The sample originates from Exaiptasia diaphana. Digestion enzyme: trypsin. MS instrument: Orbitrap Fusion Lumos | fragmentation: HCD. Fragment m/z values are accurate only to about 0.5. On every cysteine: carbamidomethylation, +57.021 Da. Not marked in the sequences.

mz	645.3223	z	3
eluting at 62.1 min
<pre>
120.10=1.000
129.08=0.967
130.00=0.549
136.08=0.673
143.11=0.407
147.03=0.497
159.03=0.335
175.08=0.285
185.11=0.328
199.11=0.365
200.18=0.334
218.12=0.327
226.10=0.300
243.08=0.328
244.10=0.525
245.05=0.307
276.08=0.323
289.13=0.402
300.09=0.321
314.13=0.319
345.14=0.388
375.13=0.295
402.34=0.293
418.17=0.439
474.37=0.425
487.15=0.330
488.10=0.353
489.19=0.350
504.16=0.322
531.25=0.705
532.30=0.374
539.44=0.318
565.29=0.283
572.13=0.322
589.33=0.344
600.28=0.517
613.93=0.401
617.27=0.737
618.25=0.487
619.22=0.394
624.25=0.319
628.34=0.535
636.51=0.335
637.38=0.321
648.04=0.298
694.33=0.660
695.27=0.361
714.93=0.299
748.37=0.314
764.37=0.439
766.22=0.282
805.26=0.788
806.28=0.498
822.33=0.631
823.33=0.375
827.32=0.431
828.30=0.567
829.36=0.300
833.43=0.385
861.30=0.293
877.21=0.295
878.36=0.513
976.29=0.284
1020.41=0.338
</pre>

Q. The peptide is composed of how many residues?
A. The peptide has 16 residues.

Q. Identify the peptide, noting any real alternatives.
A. KFNNLFNSM[Oxidation]QYLEAAK - 99%

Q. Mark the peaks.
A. y1 = 147.03 | y2 = 218.12 | y3 = 289.13 | y4 = 418.17 | y5 = 531.25 | y6 = 694.33 | y7 = 822.33 | b2 = 276.08 | b4 = 504.16 | b5 = 617.27 | b6 = 764.37 | b7 = 878.36 | y1-H2O = 129.08 | b7-NH3 = 861.30 | immonium F = 120.10 | immonium Y = 136.08 | y6 isotope = 695.27

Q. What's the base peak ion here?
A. The peak at m/z 120.10 is the ion immonium F, which here means the immonium ion of phenylalanine.

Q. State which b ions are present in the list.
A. b2, b4, b5, b6 and b7.

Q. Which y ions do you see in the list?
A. y1, y2, y3, y4, y5, y6 and y7.